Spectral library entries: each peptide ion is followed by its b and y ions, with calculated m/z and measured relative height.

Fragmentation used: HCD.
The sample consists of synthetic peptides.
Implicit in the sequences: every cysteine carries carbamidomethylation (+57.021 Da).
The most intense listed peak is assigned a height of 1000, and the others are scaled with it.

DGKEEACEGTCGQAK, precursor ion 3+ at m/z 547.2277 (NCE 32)
919.346  75 = b8
850.372  455 = y8
790.304  277 = b7
762.825  233 = y14 2+
721.330  1000 = y7
670.266  88 = y12 2+
664.308  440 = y6
630.273  780 = b6
563.261  690 = y5
559.236  272 = b5
541.224  890 = y10 2+
430.193  198 = b4
403.230  434 = y4
395.655  76 = b7 2+
332.658  68 = y6 2+
315.640  77 = b6 2+
282.134  117 = y5 2+
218.150  174 = y2
147.113  504 = y1

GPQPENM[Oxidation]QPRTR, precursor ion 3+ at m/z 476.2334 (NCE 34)
636.809  109 = y10 2+
576.267  31 = b10 2+
572.780  1000 = y9 2+
529.320  34 = y4
524.254  72 = y8 2+
459.732  98 = y7 2+
402.711  23 = y6 2+
329.193  27 = y5 2+
283.140  50 = b3
175.119  43 = y1
155.081  164 = b2

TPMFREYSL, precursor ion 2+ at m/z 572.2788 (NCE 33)
1042.503  290 = y8
1012.456  64 = b8
945.450  1000 = y7
925.424  86 = b7
814.409  648 = y6
762.360  61 = b6
667.341  148 = y5
633.318  33 = b5
521.755  434 = y8 2+
463.215  27 = b7 2+
381.684  20 = b6 2+
330.148  26 = b3
219.134  195 = y2
199.108  155 = b2
132.102  170 = y1

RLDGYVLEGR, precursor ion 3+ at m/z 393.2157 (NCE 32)
704.373  205 = b6
605.304  830 = b5
573.336  172 = y5
502.264  57 = b9 2+
474.267  1000 = y4
442.241  603 = b4
385.219  254 = b3
361.183  694 = y3
270.192  24 = b2
237.637  41 = y4 2+
232.140  519 = y2
175.119  633 = y1

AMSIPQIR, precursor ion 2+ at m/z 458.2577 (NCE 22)
844.471  8 = y7
713.430  827 = y6
626.398  81 = y5
513.314  1000 = y4
422.739  28 = y7 2+
416.262  8 = y3
403.201  39 = b4
313.703  11 = y5 2+
290.117  152 = b3
288.203  7 = y2
257.161  78 = y4 2+
203.085  204 = b2
175.119  17 = y1

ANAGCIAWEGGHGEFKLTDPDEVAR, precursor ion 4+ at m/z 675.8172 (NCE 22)
1114.043  15 = y20 2+
1057.500  79 = y19 2+
1021.982  63 = y18 2+
1015.505  21 = y9
1007.957  11 = b19 2+
928.942  47 = y17 2+
902.421  38 = y8
877.075  37 = y24 3+
864.421  70 = y16 2+
842.717  30 = b24 3+
839.061  1000 = y23 3+
835.910  14 = y15 2+
815.381  955 = y22 3+
801.374  38 = y7
796.374  377 = y21 3+
743.031  564 = y20 3+
738.870  36 = y13 2+
705.336  864 = y19 3+
686.347  204 = y6
681.657  344 = y18 3+
672.307  326 = b19 3+
658.298  266 = b7
645.838  45 = y11 2+
641.275  52 = b13 2+
619.631  88 = y17 3+
587.261  38 = b6
576.616  91 = y16 3+
557.609  14 = y15 3+
508.256  12 = y9 2+
474.267  18 = y4
474.177  59 = b5
343.677  49 = y6 2+
314.146  123 = b4
257.124  279 = b3
186.087  637 = b2
175.119  7 = y1

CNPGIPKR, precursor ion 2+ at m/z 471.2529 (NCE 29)
781.468  19 = y7
667.425  1000 = y6
570.372  103 = y5
542.239  19 = b5
513.351  31 = y4
429.155  37 = b4
400.267  250 = y3
391.238  30 = y7 2+
372.134  11 = b3
334.216  313 = y6 2+
303.214  4 = y2
275.081  305 = b2
175.119  63 = y1

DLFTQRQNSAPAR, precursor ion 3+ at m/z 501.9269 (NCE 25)
889.453  14 = b7
761.394  5 = b6
743.379  10 = y7
694.873  1 = y12 2+
638.331  1000 = y11 2+
629.812  131 = b11 2+
615.321  23 = y6
564.797  551 = y10 2+
545.767  9 = b9 2+
514.273  156 = y9 2+
501.278  44 = y5
477.234  11 = b4
450.244  50 = y8 2+
445.230  1 = b7 2+
414.246  32 = y4
376.187  31 = b3
343.209  75 = y3
308.164  1 = y6 2+
229.118  161 = b2
207.627  2 = y4 2+
175.119  10 = y1
172.108  8 = y3 2+